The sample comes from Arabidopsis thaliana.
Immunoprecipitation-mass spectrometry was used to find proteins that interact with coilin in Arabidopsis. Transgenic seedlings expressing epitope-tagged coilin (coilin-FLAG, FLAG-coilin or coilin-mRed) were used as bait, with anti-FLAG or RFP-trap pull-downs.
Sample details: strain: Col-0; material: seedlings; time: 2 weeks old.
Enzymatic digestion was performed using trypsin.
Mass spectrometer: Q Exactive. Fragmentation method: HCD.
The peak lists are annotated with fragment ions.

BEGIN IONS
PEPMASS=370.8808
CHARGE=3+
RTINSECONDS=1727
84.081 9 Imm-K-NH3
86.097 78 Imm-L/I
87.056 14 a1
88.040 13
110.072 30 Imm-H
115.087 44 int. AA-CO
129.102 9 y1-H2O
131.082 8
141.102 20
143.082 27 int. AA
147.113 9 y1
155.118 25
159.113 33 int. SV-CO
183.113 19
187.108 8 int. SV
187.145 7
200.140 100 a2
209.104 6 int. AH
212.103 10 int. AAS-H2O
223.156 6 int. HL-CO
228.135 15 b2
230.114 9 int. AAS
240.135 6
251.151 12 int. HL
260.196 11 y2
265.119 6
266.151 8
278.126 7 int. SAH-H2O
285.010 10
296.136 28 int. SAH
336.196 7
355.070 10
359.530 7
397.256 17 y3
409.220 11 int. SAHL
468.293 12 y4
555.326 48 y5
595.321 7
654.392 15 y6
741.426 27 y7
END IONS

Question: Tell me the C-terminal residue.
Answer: Lysine, i.e. K.

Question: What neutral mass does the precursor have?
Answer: The m/z less the proton mass (1.00728), all multiplied by 3, is 1109.621 Da.

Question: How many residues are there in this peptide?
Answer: Peptide length = 11 residues.

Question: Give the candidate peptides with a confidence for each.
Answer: NIAASVSAHLK
Est. probability: 0.99

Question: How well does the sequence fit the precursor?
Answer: Theoretical m/z 370.8804; mass error +1.1 ppm.

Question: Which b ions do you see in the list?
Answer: b2.